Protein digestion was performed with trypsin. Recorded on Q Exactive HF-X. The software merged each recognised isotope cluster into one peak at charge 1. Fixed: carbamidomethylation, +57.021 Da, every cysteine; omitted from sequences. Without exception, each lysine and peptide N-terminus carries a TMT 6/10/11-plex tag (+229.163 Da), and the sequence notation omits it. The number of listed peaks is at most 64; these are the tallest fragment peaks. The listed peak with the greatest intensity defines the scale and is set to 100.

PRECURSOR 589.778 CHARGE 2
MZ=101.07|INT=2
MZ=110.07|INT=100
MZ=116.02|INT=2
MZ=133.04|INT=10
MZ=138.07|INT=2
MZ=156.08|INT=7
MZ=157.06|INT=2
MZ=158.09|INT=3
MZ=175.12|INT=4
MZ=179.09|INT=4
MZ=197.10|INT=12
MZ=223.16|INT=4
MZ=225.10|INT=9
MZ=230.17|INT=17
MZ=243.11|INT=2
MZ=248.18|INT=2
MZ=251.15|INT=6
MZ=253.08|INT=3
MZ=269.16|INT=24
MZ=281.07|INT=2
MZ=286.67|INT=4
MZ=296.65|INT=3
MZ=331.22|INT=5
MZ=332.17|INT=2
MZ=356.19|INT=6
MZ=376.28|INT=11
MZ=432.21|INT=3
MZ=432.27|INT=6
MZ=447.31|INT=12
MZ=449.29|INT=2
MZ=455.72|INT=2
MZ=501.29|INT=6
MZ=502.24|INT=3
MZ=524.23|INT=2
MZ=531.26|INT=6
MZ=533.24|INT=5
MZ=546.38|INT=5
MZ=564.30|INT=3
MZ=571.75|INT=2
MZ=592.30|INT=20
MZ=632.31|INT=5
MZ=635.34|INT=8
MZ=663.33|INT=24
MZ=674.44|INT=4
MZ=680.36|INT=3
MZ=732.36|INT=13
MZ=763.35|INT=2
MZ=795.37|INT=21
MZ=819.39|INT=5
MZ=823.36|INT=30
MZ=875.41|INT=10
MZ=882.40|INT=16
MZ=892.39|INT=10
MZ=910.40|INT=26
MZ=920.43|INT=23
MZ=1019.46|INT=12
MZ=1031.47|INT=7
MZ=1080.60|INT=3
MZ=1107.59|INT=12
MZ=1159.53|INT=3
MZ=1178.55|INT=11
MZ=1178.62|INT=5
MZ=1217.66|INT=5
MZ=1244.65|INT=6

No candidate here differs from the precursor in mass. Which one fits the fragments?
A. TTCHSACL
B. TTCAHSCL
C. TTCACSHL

Choose C, TTCACSHL. Count the b and y ions that match: 4 for A, 5 for B and 9 for C.

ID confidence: very high, 99%
Ion assignments: 110.07: imm H | 133.04: imm C(cam) | 197.10: SH-CO internal | 225.10: SH internal | 230.17: tag ion | 251.15: y2-H2O | 269.16: y2 | 331.22: b1 | 356.19: y3 | 432.27: b2 | 524.23: b7²⁺ | 564.30: a3 | 592.30: b3 | 635.34: a4 | 663.33: b4 | 795.37: a5 | 823.36: b5 | 882.40: a6 | 892.39: b6-H2O | 910.40: b6 | 1178.55: parent